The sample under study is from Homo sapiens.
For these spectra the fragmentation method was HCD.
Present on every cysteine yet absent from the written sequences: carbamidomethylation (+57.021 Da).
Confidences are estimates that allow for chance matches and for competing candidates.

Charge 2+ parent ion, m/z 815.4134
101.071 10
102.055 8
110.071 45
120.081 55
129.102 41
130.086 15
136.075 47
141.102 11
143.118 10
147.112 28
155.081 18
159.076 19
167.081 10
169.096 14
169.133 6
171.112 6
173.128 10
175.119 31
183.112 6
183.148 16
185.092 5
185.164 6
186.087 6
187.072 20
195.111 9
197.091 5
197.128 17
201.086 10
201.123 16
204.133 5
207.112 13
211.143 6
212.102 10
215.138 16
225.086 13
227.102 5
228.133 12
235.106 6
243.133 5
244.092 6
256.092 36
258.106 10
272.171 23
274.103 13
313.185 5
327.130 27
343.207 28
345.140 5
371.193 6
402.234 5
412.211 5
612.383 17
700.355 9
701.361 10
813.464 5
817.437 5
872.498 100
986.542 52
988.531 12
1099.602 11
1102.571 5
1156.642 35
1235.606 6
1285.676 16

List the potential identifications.
DASAEGLNPYGLVAPR (very high)

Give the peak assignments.
102.055,immonium E
136.075,immonium Y
141.102,int AP-CO
143.118,int GL-CO
159.076,a2
169.096,int AP
171.112,int GL
175.119,y1
187.072,b2
201.086,int AE
212.102,int NP
228.133,int LN
256.092,b3-H2O
258.106,int AEG
272.171,y2
274.103,b3
327.130,b4-H2O
343.207,y3
345.140,b4
371.193,int AEGL
612.383,y6
872.498,y8
986.542,y9
1156.642,y11
1285.676,y12

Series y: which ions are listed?
y1, y2, y3, y6, y8, y9, y11 and y12.

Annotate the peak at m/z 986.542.
m/z 986.542: y9, the last 9 residues (NPYGLVAPR), charge 1+.

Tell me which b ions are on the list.
b2, b3 and b4.